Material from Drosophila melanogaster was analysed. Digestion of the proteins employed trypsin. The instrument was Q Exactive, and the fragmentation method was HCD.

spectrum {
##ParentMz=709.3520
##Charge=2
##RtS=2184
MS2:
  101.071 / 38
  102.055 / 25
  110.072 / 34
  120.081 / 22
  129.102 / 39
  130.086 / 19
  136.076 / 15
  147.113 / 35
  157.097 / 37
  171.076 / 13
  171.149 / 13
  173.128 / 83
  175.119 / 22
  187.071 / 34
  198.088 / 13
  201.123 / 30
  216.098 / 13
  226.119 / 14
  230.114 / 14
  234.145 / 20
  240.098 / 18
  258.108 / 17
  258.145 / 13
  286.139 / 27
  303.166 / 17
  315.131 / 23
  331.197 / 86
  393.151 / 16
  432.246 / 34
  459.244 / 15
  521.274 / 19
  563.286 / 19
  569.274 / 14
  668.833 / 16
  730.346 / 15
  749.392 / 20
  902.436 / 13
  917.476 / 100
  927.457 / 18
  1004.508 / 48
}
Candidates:
  VGEQSPASVMTPSK | very high, 99%
Calculated mass: 1416.6919 Da
Mass error: -1.7 ppm
Matched intensity: 66%
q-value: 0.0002
Measured neutral mass: 1416.689 Da
Order not shown by the fragments: V1-G2, P6-A7, S8-V9
Assignments:
- 917.48: y9
- 331.20: y3
- 1004.51: y10
- 129.10: a2
- 101.07: imm Q
- 157.10: b2
- 147.11: y1
- 432.25: y4
- 187.07: int(GE)
- 286.14: b3
- 102.06: imm E
- 315.13: int(GEQ)
- 234.15: y2
- 749.39: y7
- 563.29: y5
- 130.09: y1-NH3
- 240.10: int(EQ-H2O)
- 258.11: int(EQ)
- 459.24: y9^2+
- 230.11: int(EQ-CO)
- 216.10: int(QS)
- 198.09: int(QS-H2O)
- 258.15: a3